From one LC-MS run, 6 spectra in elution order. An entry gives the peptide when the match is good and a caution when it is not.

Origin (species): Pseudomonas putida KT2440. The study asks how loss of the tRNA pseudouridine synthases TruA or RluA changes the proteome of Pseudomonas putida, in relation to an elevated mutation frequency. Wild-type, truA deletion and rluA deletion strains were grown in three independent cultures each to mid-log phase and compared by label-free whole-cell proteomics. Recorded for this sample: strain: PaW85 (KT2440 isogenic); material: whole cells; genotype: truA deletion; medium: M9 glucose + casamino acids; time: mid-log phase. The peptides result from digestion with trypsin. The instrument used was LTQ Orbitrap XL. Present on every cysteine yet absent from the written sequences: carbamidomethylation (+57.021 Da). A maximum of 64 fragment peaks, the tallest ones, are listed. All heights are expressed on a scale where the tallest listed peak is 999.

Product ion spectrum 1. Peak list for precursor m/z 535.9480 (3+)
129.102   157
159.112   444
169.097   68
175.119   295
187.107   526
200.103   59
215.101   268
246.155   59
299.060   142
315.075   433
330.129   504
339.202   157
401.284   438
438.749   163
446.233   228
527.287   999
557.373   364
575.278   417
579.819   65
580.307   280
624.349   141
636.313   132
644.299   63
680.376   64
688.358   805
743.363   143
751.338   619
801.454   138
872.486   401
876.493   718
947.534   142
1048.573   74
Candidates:
#1 VDDVQTAPVHELGPK with an M+1 precursor, fairly high
Calculated mass: 1603.8206 Da
Source protein: Diaminopimelate epimerase (dapF, Q88CF3)
Residues: 166-180
Taxon: Pseudomonas putida
Precursor neutral mass: 1604.822 Da (M+1 peak)
Fragment assignments:
129.102	y1-H2O
187.107	a2
215.101	b2
330.129	b3
438.749	y8++
579.819	y11-H2O++
580.307	y11-NH3++
680.376	y6
876.493	y8
947.534	y9
1048.573	y10

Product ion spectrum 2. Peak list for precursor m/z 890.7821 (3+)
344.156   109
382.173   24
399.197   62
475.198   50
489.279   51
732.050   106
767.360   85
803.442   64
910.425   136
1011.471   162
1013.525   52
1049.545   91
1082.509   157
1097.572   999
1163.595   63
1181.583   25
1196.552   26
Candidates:
#1 SAANMPAGFTDYKVADISLAAWGRR with an M+2 precursor, low
Precursor neutral mass: 2669.324 Da (M+2 peak)
Fragment assignments:
344.156	b4
475.198	b5
803.442	y14++
1013.525	y18++
1097.572	y20++

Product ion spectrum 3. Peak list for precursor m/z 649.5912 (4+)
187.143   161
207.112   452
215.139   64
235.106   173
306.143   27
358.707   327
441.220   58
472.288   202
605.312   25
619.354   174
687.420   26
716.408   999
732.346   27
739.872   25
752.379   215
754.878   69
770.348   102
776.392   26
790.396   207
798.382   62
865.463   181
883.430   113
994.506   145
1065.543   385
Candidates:
#1 TLSLKNWHVDEQGAWLPFSIPR with an M+1 precursor, fairly high
Calculated mass: 2593.3441 Da
Source protein: Multicopper oxidase (cumA, Q88P19)
Residues: 179-200
Taxon: Pseudomonas putida
Precursor neutral mass: 2594.336 Da (M+1 peak)
Fragment assignments:
187.143	a2
207.112	internal FS-CO
215.139	b2
235.106	internal FS
358.707	y6++
472.288	y4
619.354	y5
716.408	y6
754.878	b13++
790.396	b14++
883.430	b15++

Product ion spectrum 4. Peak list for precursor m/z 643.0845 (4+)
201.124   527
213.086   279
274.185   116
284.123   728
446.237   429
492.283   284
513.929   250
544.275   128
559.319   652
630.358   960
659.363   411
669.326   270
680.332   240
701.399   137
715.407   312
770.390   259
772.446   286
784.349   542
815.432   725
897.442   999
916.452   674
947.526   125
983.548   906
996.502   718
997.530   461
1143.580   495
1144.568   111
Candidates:
#1 SLGGIKDMGGLPDALFVIDVEHER with an M+1 precursor, fairly high
Calculated mass: 2567.3054 Da
Source protein: Small ribosomal subunit protein uS2 (rpsB, A0A1X1A637)
Residues: 147-170
Taxon: Pseudomonas putida
Precursor neutral mass: 2568.309 Da (M+1 peak)
Fragment assignments:
201.124	b2
284.123	internal PDA
513.929	y13+++
544.275	internal PDALF
669.326	y5
770.390	y13++
784.349	y6
897.442	y7
916.452	b10
996.502	y8
1143.580	y9

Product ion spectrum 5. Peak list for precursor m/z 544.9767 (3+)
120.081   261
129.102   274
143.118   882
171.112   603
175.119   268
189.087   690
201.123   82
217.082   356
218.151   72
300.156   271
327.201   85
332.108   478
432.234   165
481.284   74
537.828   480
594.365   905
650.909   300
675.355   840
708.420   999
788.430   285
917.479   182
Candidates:
#1 SEDILILADRFLAR with an M+1 precursor, fairly high
Calculated mass: 1630.9043 Da
Source protein: Alginate biosynthesis transcriptional regulatory protein AlgB (algB, Q88RJ6)
Residues: 322-335
Taxon: Pseudomonas putida
Precursor neutral mass: 1631.908 Da (M+1 peak)
Fragment assignments:
120.081	imm F
175.119	y1
189.087	a2
217.082	b2
300.156	internal LAD
332.108	b3
481.284	y8++
537.828	y9++
594.365	y10++
650.909	y11++
708.420	y12++

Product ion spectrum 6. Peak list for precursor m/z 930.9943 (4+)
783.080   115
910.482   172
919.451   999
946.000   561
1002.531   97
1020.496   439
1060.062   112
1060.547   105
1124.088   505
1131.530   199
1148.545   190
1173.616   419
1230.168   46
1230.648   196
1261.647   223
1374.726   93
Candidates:
#1 KLLLQGAEDAKFAFSEAALDQVILQTPEFQVDGK with an M+1 precursor, fairly high
Calculated mass: 3718.9458 Da
Source protein: Periplasmic chaperone PpiD (PP_2304, Q88KI6)
Residues: 97-130
Taxon: Pseudomonas putida
Precursor neutral mass: 3719.948 Da (M+1 peak)
Fragment assignments:
910.482	b17++
919.451	y8
946.000	b18++
1002.531	b19++
1020.496	y9
1060.062	b20++
1124.088	b21++
1131.530	y10-NH3
1148.545	y10
1173.616	b22++
1230.168	b23++
1261.647	y11
1374.726	y12